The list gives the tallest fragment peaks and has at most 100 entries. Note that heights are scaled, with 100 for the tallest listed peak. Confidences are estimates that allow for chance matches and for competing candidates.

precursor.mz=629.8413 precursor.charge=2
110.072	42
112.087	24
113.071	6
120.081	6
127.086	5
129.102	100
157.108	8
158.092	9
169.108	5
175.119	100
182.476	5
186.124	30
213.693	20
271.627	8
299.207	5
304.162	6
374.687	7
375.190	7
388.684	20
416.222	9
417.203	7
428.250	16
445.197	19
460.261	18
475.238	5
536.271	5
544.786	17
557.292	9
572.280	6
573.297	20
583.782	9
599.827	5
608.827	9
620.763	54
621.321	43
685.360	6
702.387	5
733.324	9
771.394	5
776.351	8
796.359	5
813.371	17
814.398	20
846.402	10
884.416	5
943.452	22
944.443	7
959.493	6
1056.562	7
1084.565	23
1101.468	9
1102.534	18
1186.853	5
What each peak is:
175.119  y(1) +R
304.162  y(2) +E
460.261  y(3) +R
702.387  y(5) +IE
416.222  y(6)++ +E
544.786  y(8)++ +KE
573.297  y(9)++ +G
299.207  b(3) +LGK
428.250  b(4) +E
557.292  b(5) +E
1084.565  b(9)
157.108  y(1)-H2O
158.092  y(1)-NH3
572.280  y(4)-NH3
685.360  y(5)-NH3
814.398  y(6)-NH3
943.452  y(7)-NH3
536.271  y(8)-NH3++
1056.562  a(9)
621.321  p-NH3++
112.087  R-NH3 immonium
Possible sequences:
  LGKEEIERER: secure
Mods: none
Theoretical neutral mass: 1257.6677 Da
From protein: Mitochondrial-processing peptidase subunit beta (DPMN_120797, A0A9D4JT09)
Residues the ladder does not order: I6-E7

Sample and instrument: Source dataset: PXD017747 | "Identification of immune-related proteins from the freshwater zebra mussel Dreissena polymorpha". Sampled organism(s): Dreissena polymorpha. Proteins were subjected to digestion with trypsin. Acquisition instrument: Q Exactive HF.